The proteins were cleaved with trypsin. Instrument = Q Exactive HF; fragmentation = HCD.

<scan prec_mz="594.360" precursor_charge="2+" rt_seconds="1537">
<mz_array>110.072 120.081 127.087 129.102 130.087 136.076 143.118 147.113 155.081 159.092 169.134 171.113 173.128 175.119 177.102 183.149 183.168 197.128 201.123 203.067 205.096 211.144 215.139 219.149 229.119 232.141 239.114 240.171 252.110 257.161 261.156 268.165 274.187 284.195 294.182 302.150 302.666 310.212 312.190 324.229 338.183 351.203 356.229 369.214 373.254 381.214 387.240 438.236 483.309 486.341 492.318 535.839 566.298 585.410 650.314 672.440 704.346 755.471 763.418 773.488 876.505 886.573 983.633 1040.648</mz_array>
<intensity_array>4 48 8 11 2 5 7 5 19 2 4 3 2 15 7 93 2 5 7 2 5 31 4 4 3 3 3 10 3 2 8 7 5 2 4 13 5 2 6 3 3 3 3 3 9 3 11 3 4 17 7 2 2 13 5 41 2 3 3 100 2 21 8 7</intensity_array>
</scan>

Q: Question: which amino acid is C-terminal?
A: Arginine, written R.

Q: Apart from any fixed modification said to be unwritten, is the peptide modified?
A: No, none to report.

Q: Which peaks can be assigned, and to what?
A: 120.081 is immonium F, 127.087 is int. GP-CO, 155.081 is int. GP, 175.119 is y1, 177.102 is a2, 183.149 is int. PI-CO, 197.128 is int. IT-H2O, 205.096 is b2, 211.144 is int. PI, 215.139 is int. IT, 257.161 is y2-NH3, 268.165 is int. GPI, 274.187 is y2, 294.182 is int. PIT-H2O, 302.150 is b3, 312.190 is int. PIT, 356.229 is y3-NH3, 369.214 is int. GPIT, 373.254 is y3, 483.309 is y9-H2O++, 486.341 is y4, 492.318 is y9++, 585.410 is y5, 672.440 is y6, 755.471 is y7-H2O, 773.488 is y7, 886.573 is y8, 983.633 is y9, 1040.648 is y10

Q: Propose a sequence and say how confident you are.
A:
  FGPITSVIVVR, probability 99%

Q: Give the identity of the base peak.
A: m/z 773.488 is identified as y7, representing the last 7 residues (TSVIVVR), charge 1+.